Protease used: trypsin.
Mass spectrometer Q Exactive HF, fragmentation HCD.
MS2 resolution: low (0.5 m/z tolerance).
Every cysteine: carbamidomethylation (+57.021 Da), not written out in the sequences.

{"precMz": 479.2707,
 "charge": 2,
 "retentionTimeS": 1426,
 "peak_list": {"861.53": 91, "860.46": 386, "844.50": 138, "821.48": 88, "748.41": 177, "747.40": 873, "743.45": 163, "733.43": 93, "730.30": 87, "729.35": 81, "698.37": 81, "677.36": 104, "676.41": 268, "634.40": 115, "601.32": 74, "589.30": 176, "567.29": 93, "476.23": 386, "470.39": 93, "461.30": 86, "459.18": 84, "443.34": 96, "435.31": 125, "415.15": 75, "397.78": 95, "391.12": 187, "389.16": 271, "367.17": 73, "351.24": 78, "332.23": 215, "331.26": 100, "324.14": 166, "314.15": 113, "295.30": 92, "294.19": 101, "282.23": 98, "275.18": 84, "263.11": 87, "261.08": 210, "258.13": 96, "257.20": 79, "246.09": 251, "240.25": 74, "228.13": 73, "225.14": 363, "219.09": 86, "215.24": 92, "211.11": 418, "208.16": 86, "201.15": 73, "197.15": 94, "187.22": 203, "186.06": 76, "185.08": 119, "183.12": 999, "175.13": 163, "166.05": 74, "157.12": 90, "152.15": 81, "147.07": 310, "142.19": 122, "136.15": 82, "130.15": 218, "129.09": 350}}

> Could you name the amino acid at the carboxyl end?
Lysine (K).

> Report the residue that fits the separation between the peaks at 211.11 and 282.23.
Taking the difference yields 71.12, in agreement with alanine (A), residue mass 71.04.

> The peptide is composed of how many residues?
10 amino acid residues.

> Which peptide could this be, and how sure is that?
PLASLSGGQK
Match confidence: 99%
Other candidates: none

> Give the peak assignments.
183.12: a2; 747.40: y8; 211.11: b2; 476.23: y5; 860.46: y9; 129.09: y1-H2O; 147.07: y1; 389.16: y4; 676.41: y7; 332.23: y3; 748.41: y8 isotope; 589.30: y6; 314.15: y3-H2O; 677.36: y7 isotope; 282.23: b3; 258.13: y2-NH3; 470.39: precursor-H2O++; 861.53: y9 isotope; 275.18: y2; 459.18: y5-NH3; 729.35: y8-H2O; 257.20: y2-H2O; 351.24: b4-H2O

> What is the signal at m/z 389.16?
For m/z 389.16, the assignment is y4: the last 4 residues (GGQK), charge 1+.

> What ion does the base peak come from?
The ion observed at m/z 183.12 is a2. It represents the first 2 residues (PL), charge 1+, minus CO.

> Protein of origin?
ATP-binding cassette sub-family F member 3 (ABCF3, Q9NUQ8), residues 607 to 616.

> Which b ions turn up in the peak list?
b2 and b3.